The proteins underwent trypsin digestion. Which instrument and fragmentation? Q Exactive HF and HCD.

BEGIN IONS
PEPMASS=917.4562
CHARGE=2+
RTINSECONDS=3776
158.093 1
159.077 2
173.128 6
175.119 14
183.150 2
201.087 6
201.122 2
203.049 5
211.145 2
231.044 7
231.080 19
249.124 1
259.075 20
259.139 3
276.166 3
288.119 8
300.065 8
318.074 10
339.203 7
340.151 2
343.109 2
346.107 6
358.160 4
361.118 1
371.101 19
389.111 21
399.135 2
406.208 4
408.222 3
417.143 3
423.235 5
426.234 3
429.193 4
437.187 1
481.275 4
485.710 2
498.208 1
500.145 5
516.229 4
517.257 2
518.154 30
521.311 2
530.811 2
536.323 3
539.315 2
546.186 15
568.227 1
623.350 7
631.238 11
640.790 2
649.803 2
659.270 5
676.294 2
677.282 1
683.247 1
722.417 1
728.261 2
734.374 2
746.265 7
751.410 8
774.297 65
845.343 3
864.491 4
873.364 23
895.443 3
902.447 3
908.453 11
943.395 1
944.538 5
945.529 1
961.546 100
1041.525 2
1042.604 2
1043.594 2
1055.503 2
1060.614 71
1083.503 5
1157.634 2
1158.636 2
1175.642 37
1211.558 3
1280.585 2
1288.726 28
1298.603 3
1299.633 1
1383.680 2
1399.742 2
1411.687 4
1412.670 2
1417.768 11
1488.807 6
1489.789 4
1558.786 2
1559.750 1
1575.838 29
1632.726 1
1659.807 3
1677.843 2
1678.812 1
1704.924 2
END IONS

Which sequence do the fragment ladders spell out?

For the precursor at m/z 917.4562 in charge state 2+, the neutral mass is 1832.898 Da.

The y series goes from the C-terminus, and its starting value is water plus a proton (19.018):
y1 175.119: +156.101 = R
y2 276.166: +101.047 = T
y3 423.235: +147.069 = F
y4 536.323: +113.088 = L/I
y5 623.350: +87.027 = S
y6 751.410: +128.060 = Q
y7 864.491: +113.081 = L/I
y8 961.546: +97.055 = P
y9 1060.614: +99.068 = V
y10 1175.642: +115.028 = D
y11 1288.726: +113.084 = L/I
y12 1417.768: +129.042 = E
y13 1488.807: +71.039 = A
y14 1575.838: +87.031 = S
Spacing between the final y ion and MH+: 258.07 = perhaps E + E

From a start of one proton (1.007), the b ions read from the N-terminal end:
b2 259.075: +258.068 = perhaps E + E
b3 346.107: +87.032 = S
b4 417.143: +71.036 = A
b5 546.186: +129.043 = E
b6 659.270: +113.084 = L/I
b7 774.297: +115.027 = D
b8 873.364: +99.067 = V
b10 1083.503: +210.139 = a gap consistent with L/I + P
b11 1211.558: +128.055 = Q
b12 1298.603: +87.045 = S
b13 1411.687: +113.084 = L/I
b15 1659.807: +248.120 = a gap consistent with F + T
Last b ion to whole peptide (MH+, less water): 156.09 = R

These steps get as far as {258.068}SAELDVPLQSLFTR, leaving the gaps open. L = Leu or Ile.

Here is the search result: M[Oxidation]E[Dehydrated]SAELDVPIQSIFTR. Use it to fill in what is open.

Gap 258.068 -> M[Oxidation]E[Dehydrated] (258.067)
Peptide mass: 1832.898 Da (calculated).

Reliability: 90%
Explained peaks:
158.093,y1-NH3
159.077,internal SA
173.128,internal SI-CO
175.119,y1
183.150,internal PI-CO
201.087,internal AE
201.122,internal SI
211.145,internal PI
231.080,a2
249.124,internal FT
259.075,b2
259.139,y2-NH3
276.166,y2
288.119,internal SAE
339.203,internal PIQ
340.151,internal ELD-H2O
346.107,b3
358.160,internal ELD
399.135,b4-H2O
406.208,y3-NH3
417.143,b4
423.235,y3
426.234,internal PIQS
481.275,y8++
530.811,y9++
536.323,y4
539.315,internal PIQSI
546.186,b5
623.350,y5
659.270,b6
751.410,y6
774.297,b7
864.491,y7
873.364,b8
908.453,precursor-H2O++
961.546,y8
1042.604,y9-H2O
1043.594,y9-NH3
1055.503,a10
1060.614,y9
1083.503,b10
1157.634,y10-H2O
1158.636,y10-H2O iso1
1175.642,y10
1211.558,b11
1280.585,b12-H2O
1288.726,y11
1298.603,b12
1383.680,a13
1411.687,b13
1417.768,y12
1488.807,y13
1575.838,y14
1659.807,b15